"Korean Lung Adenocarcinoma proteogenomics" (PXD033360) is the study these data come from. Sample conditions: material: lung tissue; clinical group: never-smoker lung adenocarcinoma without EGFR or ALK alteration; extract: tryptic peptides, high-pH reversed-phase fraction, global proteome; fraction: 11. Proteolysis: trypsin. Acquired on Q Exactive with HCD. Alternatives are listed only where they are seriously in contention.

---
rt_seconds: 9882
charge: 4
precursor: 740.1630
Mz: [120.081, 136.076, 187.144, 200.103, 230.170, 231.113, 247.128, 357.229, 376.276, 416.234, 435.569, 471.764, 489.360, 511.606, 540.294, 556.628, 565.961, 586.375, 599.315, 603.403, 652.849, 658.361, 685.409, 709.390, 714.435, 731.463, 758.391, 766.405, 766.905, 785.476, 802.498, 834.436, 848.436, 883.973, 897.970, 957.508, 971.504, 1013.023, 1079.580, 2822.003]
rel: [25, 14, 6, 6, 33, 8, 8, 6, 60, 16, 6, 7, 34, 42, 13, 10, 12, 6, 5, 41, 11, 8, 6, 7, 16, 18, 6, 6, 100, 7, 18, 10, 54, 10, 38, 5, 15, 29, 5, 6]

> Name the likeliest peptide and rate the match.
1. [+229.1629]-ADLEQRHPQLDYVFTLAQNLK[+229.1629] | 0.99

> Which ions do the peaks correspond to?
immonium F 120.08, immonium Y 136.08, internal AQ 200.10, cleaved tag 230.17, y1 376.28, b2 416.23, b9+++ 435.57, b6++ 471.76, y2 489.36, b11+++ 511.61, b7++ 540.29, b12+++ 565.96, y3-NH3 586.38, y3 603.40, b9++ 652.85, b4 658.36, b10++ 709.39, y4-NH3 714.44, y4 731.46, b11-NH3++ 758.39, b11++ 766.91, y5-NH3 785.48, y5 802.50, b12++ 848.44, b13++ 897.97, b14++ 971.50, b15-H2O++ 1013.02, b7 1079.58

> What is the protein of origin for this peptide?
Utrophin (UTRN, P46939), residues 2274 to 2294.

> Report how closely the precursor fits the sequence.
Calc. m/z 740.1617, error +1.8 ppm.